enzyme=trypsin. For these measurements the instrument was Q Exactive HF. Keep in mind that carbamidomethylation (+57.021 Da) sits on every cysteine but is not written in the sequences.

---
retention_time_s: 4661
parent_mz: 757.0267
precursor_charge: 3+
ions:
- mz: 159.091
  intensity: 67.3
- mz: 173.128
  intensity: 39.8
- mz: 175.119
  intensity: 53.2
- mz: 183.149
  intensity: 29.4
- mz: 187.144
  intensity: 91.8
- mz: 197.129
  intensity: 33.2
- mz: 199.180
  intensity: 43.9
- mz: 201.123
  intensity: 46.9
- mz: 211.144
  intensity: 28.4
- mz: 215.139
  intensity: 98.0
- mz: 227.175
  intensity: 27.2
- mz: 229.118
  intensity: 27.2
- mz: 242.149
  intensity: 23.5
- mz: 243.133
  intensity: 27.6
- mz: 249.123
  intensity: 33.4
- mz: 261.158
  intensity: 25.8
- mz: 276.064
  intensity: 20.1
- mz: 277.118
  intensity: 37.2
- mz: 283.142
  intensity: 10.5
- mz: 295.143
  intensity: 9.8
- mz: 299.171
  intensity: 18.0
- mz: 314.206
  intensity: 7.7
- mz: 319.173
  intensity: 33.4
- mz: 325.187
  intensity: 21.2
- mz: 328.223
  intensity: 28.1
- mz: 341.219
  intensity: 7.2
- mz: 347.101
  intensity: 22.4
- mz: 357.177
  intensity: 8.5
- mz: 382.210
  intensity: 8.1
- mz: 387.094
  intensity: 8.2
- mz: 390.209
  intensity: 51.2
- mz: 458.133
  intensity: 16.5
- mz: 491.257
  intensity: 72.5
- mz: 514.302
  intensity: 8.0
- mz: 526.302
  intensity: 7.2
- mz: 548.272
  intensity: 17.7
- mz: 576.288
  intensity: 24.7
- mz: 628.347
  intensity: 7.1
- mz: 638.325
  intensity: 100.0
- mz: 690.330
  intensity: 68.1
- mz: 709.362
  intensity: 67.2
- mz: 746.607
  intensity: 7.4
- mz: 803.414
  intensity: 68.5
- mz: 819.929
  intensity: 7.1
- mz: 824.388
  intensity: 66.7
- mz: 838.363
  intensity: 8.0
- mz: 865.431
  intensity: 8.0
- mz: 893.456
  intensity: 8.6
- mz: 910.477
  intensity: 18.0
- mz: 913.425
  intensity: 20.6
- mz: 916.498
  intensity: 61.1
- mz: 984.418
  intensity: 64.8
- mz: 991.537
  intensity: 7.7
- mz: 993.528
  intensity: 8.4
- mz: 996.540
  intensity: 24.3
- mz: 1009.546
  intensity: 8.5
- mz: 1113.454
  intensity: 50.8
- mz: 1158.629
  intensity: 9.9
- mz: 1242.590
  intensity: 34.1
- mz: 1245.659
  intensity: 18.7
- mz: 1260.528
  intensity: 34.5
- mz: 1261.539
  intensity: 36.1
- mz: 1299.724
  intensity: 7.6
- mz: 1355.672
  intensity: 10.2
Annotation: y(1) +R at 175.12, y(3) +GS at 319.17, y(4) +A at 390.21, y(5) +T at 491.26, y(6) +F at 638.33, y(7) +A at 709.36, y(8) +D at 824.39, y(9) +C at 984.42, y(10) +E at 1113.45, y(11) +F at 1260.53, b(2) +TI at 215.14, b(3) +L at 328.22, b(4) +W at 514.30, b(5) +N at 628.35, b(9) at 910.48, b(10) +V at 1009.55, b(2)-H2O at 197.13, b(9)-NH3 at 893.46, b(10)-H2O at 991.54, a(2) at 187.14, int(IL-CO) at 199.18, int(IL) at 227.18, int(FT) at 249.12, int(CD) at 276.06, int(FE) at 277.12, int(GPAG) at 283.14, int(PAGV) at 325.19, int(CDA) at 347.10, imm W at 159.09, y(11) M+1 at 1261.54
Proposed peptide: TILWNGPAGVFECDAFTAGSR
ID confidence: high, 99%
Theoretical neutral mass: 2268.0634 Da
Error: -2.2 ppm
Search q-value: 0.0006